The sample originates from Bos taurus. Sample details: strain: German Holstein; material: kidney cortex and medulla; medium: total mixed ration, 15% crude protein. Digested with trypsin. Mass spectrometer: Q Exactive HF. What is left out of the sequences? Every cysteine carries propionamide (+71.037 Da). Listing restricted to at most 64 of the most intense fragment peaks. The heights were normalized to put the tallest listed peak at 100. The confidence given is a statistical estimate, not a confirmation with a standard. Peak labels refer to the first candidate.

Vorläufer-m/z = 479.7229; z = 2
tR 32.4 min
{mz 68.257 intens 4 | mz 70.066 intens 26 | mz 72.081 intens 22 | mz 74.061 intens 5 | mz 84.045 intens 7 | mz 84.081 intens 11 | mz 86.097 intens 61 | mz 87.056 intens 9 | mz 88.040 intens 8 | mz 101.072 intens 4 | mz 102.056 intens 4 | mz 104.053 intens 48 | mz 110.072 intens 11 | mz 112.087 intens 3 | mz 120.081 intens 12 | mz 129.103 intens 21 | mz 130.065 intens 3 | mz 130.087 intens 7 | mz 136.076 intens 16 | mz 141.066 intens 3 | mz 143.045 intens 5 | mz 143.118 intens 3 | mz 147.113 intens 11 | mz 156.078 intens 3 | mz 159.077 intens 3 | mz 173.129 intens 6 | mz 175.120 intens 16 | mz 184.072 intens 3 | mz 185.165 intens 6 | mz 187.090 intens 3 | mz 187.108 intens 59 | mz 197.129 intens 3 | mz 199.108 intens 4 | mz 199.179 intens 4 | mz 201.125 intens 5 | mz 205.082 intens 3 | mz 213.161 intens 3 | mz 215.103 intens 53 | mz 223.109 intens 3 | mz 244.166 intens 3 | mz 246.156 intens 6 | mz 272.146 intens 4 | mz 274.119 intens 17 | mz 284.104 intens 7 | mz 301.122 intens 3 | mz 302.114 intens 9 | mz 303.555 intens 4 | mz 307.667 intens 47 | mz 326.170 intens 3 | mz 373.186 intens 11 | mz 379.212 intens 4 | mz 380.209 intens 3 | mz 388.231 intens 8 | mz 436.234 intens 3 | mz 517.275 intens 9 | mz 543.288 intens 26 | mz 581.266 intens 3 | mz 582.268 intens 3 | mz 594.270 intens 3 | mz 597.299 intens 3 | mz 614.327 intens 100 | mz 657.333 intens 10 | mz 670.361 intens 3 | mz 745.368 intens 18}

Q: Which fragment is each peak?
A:
175.120  y(1)
246.156  y(2)
543.288  y(5)
272.146  y(5)²⁺
657.333  y(6)
302.114  b(2)
284.104  b(2)-H2O
88.040  a(1)
274.119  a(2)
70.066  imm(P)
84.045  imm(E-H2O)
87.056  imm(N)
102.056  imm(E)
112.087  imm(R-NH3)

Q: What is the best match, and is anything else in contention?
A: DWNPAEAR [0.90]
Apparently also in the isolation window: DVMPEVNR, charge 2, m/z 480.24; its peaks: b(2) 215.103, y(3) 388.231, y(4) 517.275, y(5) 614.327, y(6) 745.368